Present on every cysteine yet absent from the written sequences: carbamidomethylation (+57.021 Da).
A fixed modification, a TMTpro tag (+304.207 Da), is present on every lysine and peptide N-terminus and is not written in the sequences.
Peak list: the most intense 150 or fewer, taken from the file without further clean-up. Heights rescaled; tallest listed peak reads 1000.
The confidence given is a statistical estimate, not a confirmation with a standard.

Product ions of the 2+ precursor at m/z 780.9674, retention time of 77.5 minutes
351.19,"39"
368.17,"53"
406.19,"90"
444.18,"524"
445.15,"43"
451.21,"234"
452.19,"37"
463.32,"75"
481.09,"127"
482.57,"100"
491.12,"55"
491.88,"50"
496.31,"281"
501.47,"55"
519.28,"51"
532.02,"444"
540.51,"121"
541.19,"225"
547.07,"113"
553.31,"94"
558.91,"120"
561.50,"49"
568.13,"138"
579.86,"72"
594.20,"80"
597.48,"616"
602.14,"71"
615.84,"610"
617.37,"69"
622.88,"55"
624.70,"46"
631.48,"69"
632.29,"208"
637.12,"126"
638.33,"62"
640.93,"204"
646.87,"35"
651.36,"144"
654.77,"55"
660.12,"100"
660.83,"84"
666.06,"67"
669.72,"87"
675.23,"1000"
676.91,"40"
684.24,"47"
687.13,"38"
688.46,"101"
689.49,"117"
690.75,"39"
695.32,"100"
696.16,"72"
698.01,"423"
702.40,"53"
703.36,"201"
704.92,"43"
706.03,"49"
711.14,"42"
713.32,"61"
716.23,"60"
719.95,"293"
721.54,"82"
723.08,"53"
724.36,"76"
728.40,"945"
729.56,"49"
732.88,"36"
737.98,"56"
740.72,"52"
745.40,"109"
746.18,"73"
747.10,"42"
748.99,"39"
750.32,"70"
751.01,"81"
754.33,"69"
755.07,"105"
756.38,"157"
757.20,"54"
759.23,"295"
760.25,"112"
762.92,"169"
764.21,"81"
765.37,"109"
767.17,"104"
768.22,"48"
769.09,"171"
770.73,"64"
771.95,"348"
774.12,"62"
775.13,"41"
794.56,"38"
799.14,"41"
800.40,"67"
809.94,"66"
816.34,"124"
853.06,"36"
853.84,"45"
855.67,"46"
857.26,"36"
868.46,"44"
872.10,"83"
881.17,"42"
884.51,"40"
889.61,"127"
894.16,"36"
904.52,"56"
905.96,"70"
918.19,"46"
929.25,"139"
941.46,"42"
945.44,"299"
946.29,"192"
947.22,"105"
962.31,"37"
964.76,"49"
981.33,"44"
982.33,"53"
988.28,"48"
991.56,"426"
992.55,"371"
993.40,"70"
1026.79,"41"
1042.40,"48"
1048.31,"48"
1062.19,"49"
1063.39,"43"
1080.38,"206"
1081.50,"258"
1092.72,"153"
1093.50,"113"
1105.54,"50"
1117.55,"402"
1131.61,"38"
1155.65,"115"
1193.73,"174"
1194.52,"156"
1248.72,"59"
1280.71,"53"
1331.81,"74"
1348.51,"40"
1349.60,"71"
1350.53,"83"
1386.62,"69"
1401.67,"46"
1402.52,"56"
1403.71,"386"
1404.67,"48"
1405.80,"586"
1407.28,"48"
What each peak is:
406.19: b1
444.18: y4
445.15: y4 iso1
519.28: b2
541.19: y5-H2O
632.29: b3
703.36: b4
745.40: y7
771.95: precursor-H2O 2+
816.34: b5
945.44: b6
946.29: b6 iso1
1042.40: y10
1117.55: b8
1155.65: y11
Proposed peptides:
1. TLLALEGDGLVR, 0.98
Modified residues: only the fixed ones; Elemental formula: C63[13C]7H122N16[15N]2O21; Precursor mass error: -0.3 ppm; Share of listed intensity explained: 16%; Bonds covered: 7 of 11; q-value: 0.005; Taxon: Homo sapiens; Residues the ladder does not order: G7-D8, G9-R12

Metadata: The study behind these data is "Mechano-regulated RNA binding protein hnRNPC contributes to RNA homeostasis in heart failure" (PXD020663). Species: Homo sapiens. Digestion enzyme: trypsin. Peptides were fragmented with CID and the spectra were recorded on Orbitrap Fusion Lumos. Fragments were measured at unit resolution, so match them within 0.5 m/z.